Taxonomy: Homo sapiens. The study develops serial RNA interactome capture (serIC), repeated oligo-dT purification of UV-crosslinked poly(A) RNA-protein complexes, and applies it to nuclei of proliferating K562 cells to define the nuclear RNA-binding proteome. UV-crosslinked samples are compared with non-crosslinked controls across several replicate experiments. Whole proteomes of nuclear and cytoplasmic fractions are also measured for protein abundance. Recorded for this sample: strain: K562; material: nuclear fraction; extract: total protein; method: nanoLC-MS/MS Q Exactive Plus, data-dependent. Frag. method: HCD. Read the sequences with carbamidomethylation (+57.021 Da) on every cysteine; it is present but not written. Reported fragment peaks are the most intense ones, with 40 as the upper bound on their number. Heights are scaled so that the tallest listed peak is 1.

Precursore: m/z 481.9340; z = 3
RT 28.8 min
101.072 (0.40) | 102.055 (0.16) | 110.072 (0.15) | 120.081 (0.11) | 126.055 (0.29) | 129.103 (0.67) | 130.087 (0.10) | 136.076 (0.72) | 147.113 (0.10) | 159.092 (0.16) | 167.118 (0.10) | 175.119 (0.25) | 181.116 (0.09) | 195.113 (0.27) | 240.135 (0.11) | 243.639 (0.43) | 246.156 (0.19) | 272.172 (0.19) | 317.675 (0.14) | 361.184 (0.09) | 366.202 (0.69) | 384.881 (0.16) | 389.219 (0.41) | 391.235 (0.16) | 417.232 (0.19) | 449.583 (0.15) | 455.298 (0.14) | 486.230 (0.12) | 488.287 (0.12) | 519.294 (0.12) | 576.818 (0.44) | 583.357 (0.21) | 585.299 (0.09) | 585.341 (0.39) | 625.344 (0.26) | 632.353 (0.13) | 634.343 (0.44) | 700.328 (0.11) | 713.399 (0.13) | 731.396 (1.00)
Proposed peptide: PPPPPVQPPQHPR
How sure: 0.99
Molecular formula: C67H102N20O16; Calculated monoisotopic mass: 1442.7783 Da; Error: +1.3 ppm; Explained intensity: 60%; Source protein: Apoptotic chromatin condensation inducer in the nucleus (ACIN1, Q9UKV3); Position in protein: 1120-1132; Species: Homo sapiens
Fragment ions: y(1) 175.119, y(2) 272.172, y(5) 634.343, y(5)(2+) 317.675, y(6) 731.396, y(6)(2+) 366.202, y(10)(2+) 576.818, y(10)(3+) 384.881, y(11)(2+) 625.344, y(11)(3+) 417.232, y(12)(3+) 449.583, b(2) 195.113, b(4) 389.219, b(6) 585.341, b(7) 713.399, a(2) 167.118, internal PPPV 391.235, internal PPPPV 488.287, internal PPPVQ 519.294, imm Q 101.072, imm H 110.072